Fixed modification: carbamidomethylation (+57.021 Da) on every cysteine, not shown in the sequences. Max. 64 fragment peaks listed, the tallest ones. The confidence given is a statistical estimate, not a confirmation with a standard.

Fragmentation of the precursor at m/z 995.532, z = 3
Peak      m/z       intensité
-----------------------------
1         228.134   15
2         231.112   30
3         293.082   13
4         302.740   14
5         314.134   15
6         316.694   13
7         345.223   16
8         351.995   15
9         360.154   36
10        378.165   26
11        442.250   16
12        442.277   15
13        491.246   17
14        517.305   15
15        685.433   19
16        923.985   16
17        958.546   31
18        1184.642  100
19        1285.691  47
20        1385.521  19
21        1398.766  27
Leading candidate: FTELPESPLLTLNMITPESWIVQAVR - 0.90
Calculated monoisotopic mass: 2983.5729 Da
Intensity explained: 74%
Backbone bonds with an ion: 8 of 25
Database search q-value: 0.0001
Protein's organism: Sparus aurata
Peak labels:
m/z 345.223: y3
m/z 685.433: y6
m/z 958.546: y8
m/z 1184.642: y10
m/z 1285.691: y11
m/z 1398.766: y12
m/z 378.165: b3
m/z 491.246: b4
m/z 231.112: b2-H2O
m/z 360.154: b3-H2O
m/z 228.134: int LN
m/z 314.134: int PES

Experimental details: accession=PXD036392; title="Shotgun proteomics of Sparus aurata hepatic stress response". Material from Sparus aurata was analysed. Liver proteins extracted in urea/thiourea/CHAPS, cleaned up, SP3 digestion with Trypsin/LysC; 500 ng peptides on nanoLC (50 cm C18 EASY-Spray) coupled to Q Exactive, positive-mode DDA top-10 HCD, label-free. Conditions of this sample: material: liver; trial: net handling; time: 45 days. Proteolysis: trypsin. The instrument in this experiment was Q Exactive.